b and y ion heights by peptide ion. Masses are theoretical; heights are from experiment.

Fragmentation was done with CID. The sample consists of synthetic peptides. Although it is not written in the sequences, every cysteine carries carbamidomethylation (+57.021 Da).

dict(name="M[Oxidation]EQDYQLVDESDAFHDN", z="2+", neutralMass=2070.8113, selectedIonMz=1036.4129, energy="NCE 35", masses=[385.15, 405.14, 520.17, 532.22, 603.25, 631.27, 683.23, 695.30, 718.28, 805.31, 811.29, 834.34, 898.37, 912.87, 924.38, 934.35, 970.39, 1023.45, 1049.38, 1138.47, 1148.45, 1261.53, 1267.51, 1354.55, 1389.59, 1469.57, 1540.61, 1552.66, 1667.68, 1687.68, 1795.74, 1824.74, 1924.78], heights=[8, 5, 12, 7, 13, 3, 13, 1, 13, 29, 16, 1, 7, 6, 26, 24, 12, 34, 100, 12, 53, 49, 13, 7, 18, 8, 5, 13, 10, 5, 2, 1, 1], assignment=["y3", "b3", "b4", "y4", "y5", "y11^2", "b5", "y12^2", "y6", "y7", "b6", "y14^2", "y15^2", "b15^2", "b7", "y8", "b16^2", "b8", "y9", "b9", "y10", "y11", "b10", "b11", "y12", "b12", "b13", "y13", "y14", "b14", "y15", "b15", "y16"])

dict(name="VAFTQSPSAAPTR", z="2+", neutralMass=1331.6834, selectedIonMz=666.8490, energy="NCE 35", masses=[276.17, 318.18, 373.22, 393.71, 419.23, 444.26, 457.74, 508.26, 515.29, 547.29, 581.80, 602.33, 617.31, 634.32, 699.38, 731.37, 786.41, 818.40, 889.44, 914.47, 960.48, 1015.52, 1057.53, 1158.58, 1162.59, 1233.62], heights=[1, 6, 73, 1, 12, 37, 3, 7, 5, 31, 61, 6, 13, 40, 100, 3, 99, 3, 21, 31, 56, 24, 2, 4, 5, 1], assignment=["y2", "b3", "y3", "y8^2", "b4", "y4", "y9^2", "y10^2", "y5", "b5", "y11^2", "y6", "y12^2", "b6", "y7", "b7", "y8", "b8", "b9", "y9", "b10", "y10", "b11", "b12", "y11", "y12"])

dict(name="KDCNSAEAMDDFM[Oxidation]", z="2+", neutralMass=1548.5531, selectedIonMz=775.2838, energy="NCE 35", masses=[244.13, 313.12, 403.16, 404.16, 428.15, 438.68, 504.20, 518.20, 543.18, 561.71, 605.23, 619.23, 674.22, 676.27, 692.76, 745.25, 805.31, 874.30, 876.35, 945.33, 1007.39, 1032.36, 1122.42, 1146.41, 1237.45, 1306.44, 1384.51, 1421.47], heights=[1, 25, 1, 2, 11, 2, 4, 7, 41, 4, 12, 6, 56, 51, 30, 98, 93, 33, 65, 12, 100, 10, 26, 3, 30, 3, 46, 2], assignment=["b2", "y2", "b7^2", "b3", "y3", "b8^2", "b9^2", "b4", "y4", "b10^2", "b5", "b11^2", "y5", "b6", "b12^2", "y6", "b7", "y7", "b8", "y8", "b9", "y9", "b10", "y10", "b11", "y11", "b12", "y12"])

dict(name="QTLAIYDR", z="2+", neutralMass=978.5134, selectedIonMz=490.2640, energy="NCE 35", masses=[175.12, 230.11, 283.65, 290.15, 319.17, 343.20, 375.71, 414.23, 426.23, 453.21, 527.32, 566.29, 637.33, 690.38, 750.41, 805.41, 851.46], heights=[2, 5, 1, 7, 1, 2, 3, 3, 1, 100, 2, 34, 18, 1, 13, 1, 1], assignment=["y1", "b2", "y4^2", "y2", "y5^2", "b3", "y6^2", "b4", "y7^2", "y3", "b5", "y4", "y5", "b6", "y6", "b7", "y7"])